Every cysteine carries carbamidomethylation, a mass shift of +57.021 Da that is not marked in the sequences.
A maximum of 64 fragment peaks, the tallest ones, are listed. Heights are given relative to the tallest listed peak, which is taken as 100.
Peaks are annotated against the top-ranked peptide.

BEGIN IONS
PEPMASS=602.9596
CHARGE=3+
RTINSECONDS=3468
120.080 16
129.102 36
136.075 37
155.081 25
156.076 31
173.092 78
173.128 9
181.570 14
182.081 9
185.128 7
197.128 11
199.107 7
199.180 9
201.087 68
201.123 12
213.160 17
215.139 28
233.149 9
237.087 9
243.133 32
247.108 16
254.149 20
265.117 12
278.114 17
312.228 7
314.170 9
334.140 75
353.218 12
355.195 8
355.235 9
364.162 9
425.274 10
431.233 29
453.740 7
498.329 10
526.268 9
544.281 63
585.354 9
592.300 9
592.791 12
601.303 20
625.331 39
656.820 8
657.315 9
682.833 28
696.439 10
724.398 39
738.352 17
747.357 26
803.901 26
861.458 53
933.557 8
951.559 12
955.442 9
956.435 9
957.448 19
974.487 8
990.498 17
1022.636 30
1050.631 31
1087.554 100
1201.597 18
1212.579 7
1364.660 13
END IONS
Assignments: y1 +Y (182.081) | y5 (625.331) | y6 +V (724.398) | y7 +H (861.458) | y7(2+) (431.233) | y8 +E (990.498) | y9 +P (1087.554) | y9(2+) (544.281) | y10 +N (1201.597) | y10(2+) (601.303) | y11 +Y (1364.660) | y11(2+) (682.833) | y12(2+) +E (747.357) | y13(2+) +L (803.901) | b2 +AE (201.087) | b3 +L (314.170) | y10-H2O(2+) (592.300) | y10-NH3(2+) (592.791) | y12-H2O(2+) (738.352) | a2 (173.092) | int SI-CO (173.128) | int SI (201.123) | int EL-CO (215.139) | int EL (243.133) | int YN (278.114) | int PEH (364.162) | imm Y (136.075)
Match: AELEYNPEHVSRSIY (very strong, 99%)
Modified residues: none
Theoretical neutral mass: 1805.8584 Da
Mass error: -0.8 ppm
From protein: Isoleucine--tRNA ligase, mitochondrial (IARS2, Q9NSE4)
Protein positions: 256-270
Taxon: Homo sapiens
Termini: one end was not made by the enzyme

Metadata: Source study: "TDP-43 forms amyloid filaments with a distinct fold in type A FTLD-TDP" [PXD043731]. This sample is of Homo sapiens origin. The proteins had been digested by chymotrypsin. The fragmentation method was HCD, and the measurements were made on Orbitrap Eclipse.